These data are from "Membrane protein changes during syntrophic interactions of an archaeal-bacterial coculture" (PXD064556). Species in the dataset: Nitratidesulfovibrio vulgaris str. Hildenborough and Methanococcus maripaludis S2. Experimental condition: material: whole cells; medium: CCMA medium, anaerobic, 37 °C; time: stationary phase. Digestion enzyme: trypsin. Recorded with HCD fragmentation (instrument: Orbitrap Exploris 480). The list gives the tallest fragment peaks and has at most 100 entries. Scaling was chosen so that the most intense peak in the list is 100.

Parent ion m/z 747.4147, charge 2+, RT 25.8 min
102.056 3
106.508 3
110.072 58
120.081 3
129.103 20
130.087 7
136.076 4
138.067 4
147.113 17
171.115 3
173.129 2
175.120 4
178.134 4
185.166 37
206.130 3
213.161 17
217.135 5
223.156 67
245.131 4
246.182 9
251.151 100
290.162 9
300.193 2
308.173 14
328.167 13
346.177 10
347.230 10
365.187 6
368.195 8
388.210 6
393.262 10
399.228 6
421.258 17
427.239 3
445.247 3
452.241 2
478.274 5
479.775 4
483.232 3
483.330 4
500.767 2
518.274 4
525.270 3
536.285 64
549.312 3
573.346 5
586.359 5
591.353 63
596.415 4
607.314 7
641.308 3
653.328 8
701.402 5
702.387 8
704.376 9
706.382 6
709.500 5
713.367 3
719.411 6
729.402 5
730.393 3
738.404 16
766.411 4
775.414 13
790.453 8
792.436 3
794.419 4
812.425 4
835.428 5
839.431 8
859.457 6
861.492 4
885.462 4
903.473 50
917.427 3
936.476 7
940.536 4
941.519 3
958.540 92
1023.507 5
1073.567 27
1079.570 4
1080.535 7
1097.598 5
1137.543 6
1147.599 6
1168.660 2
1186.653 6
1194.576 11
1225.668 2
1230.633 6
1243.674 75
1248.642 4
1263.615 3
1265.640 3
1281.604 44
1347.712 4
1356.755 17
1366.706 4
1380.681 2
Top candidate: HLGIDPAAQPFTVK (99%)
Mass error: +7.4 ppm | Bonds covered: 13 of 13 | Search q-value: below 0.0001 | Protein match: Glu/Leu/Phe/Val dehydrogenase family protein (DVU_0964, Q72DG5) | Protein positions: 620-633 | Protein's organism: Nitratidesulfovibrio vulgaris | Observed mass: 1492.815 Da
Fragment ions: y(1) +K = 147.113, y(2) +V = 246.182, y(3) +T = 347.230, y(5) +PF = 591.353, y(6) +Q = 719.411, y(7) +A = 790.453, y(8) +A = 861.492, y(9) +P = 958.540, y(9) 2+ = 479.775, y(10) +D = 1073.567, y(11) +I = 1186.653, y(12) +G = 1243.674, y(13) +L = 1356.755, b(2) +HL = 251.151, b(3) +G = 308.173, b(4) +I = 421.258, b(5) +D = 536.285, b(7) +PA = 704.376, b(8) +A = 775.414, b(8) 2+ = 388.210, b(9) +Q = 903.473, b(9) 2+ = 452.241, b(10) 2+ +P = 500.767, b(11) +F = 1147.599, b(12) +T = 1248.642, b(13) +V = 1347.712, y(1)-H2O = 129.103, y(1)-NH3 = 130.087, y(5)-H2O = 573.346, y(6)-H2O = 701.402, y(6)-NH3 = 702.387, y(9)-H2O = 940.536, y(9)-NH3 = 941.519, y(12)-H2O = 1225.668, b(3)-H2O = 290.162, b(5)-H2O = 518.274, b(9)-H2O = 885.462, b(12)-H2O = 1230.633, a(2) = 223.156, a(4) = 393.262, p-H2O 2+ = 738.404, LG internal = 171.115, PF-CO internal = 217.135, PF internal = 245.131, PFT-H2O internal = 328.167, PFT internal = 346.177, PAAQ internal = 368.195, LGID internal = 399.228, PFTV internal = 445.247, immonium H = 110.072, immonium F = 120.081
Apparently also in the isolation window: IVSGGGSTEVELSMK (2+, m/z 747.38): b(2) = 213.161, b(3) = 300.193, y(3) = 365.187, y(4) = 478.274, y(5) = 607.314, y(6) = 706.382, y(7) = 835.428, y(8) = 936.476, y(9) = 1023.507, y(10) = 1080.535, y(11) = 1137.543, y(12) = 1194.576, y(13) = 1281.604, y(14) = 1380.681